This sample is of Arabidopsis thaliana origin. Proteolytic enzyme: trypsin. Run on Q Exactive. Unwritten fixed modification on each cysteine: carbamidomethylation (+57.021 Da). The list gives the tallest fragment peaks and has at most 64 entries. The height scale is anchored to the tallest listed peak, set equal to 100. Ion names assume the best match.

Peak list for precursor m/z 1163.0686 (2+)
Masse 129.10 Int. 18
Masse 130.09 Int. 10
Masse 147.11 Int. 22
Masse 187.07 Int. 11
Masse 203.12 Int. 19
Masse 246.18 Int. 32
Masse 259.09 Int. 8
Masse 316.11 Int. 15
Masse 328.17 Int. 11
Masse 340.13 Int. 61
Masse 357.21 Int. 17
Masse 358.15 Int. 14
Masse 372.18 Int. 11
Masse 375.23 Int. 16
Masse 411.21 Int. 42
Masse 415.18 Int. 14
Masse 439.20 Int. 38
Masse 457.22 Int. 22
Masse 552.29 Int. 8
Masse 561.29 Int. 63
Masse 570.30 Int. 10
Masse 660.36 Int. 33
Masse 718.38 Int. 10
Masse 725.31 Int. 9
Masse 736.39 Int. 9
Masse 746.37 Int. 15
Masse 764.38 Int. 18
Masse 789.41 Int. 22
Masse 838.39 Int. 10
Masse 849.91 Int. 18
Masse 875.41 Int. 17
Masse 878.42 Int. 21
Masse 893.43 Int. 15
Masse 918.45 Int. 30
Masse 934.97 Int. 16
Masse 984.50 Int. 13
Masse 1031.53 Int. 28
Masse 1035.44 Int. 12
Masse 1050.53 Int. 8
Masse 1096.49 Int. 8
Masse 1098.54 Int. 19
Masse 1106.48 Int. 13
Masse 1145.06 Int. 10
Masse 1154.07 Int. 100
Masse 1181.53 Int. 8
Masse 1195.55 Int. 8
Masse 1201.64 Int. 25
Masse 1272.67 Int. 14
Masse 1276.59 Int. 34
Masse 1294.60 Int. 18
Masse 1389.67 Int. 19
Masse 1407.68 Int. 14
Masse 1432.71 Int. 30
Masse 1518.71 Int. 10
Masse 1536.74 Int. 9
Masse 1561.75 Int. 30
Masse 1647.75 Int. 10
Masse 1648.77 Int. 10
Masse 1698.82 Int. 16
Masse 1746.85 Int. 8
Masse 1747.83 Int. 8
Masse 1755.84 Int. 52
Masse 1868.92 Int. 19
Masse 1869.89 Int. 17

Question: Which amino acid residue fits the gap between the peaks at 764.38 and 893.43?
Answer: The two peaks differ by 129.05; this matches glutamate (E), residue mass 129.04.

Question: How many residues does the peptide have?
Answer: Residues: 21.

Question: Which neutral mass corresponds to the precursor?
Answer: (m/z − 1.00728) × 2 = 2324.123 Da.

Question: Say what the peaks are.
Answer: 147.11: y(1) +K, 246.18: y(2) +V, 375.23: y(3) +E, 561.29: y(5) +GE, 660.36: y(6) +V, 789.41: y(7) +E, 918.45: y(8) +E, 1031.53: y(9) +I, 1201.64: y(11) +GI, 1272.67: y(12) +A, 1432.71: y(13) +C, 1561.75: y(14) +E, 1698.82: y(15) +H, 849.91: y(15)^2+, 1755.84: y(16) +G, 878.42: y(16)^2+, 1868.92: y(17) +I, 934.97: y(17)^2+, 984.50: y(18)^2+ +V, 1098.54: y(20)^2+ +PM, 358.15: b(3) +EPM, 457.22: b(4) +V, 570.30: b(5) +I, 764.38: b(7) +GH, 893.43: b(8) +E, 1181.53: b(11) +CAG, 1294.60: b(12) +I, 1407.68: b(13) +I, 1536.74: b(14) +E, 129.10: y(1)-H2O, 130.09: y(1)-NH3, 357.21: y(3)-H2O, 340.13: b(3)-H2O, 439.20: b(4)-H2O, 552.29: b(5)-H2O, 746.37: b(7)-H2O, 875.41: b(8)-H2O, 1035.44: b(9)-H2O, 1106.48: b(10)-H2O, 1276.59: b(12)-H2O, 1389.67: b(13)-H2O, 1518.71: b(14)-H2O, 1647.75: b(15)-H2O, 1746.85: b(16)-H2O, 1154.07: prec-H2O^2+, 187.07: internal-GE, 259.09: internal-EE, 316.11: internal-GEE, 328.17: internal-PMV, 372.18: internal-IEE, 415.18: internal-EEVG

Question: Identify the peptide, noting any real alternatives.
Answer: EPMVIGHECAGIIEEVGEEVK
Chance of being right: 99%
Not ruled out: n/a

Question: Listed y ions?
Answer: y1, y2, y3, y5, y6, y7, y8, y9, y11, y12, y13, y14, y15, y16, y17, y18 and y20.

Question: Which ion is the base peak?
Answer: The ion observed at m/z 1154.07 is prec-H2O^2+. It represents the whole peptide after loss of water.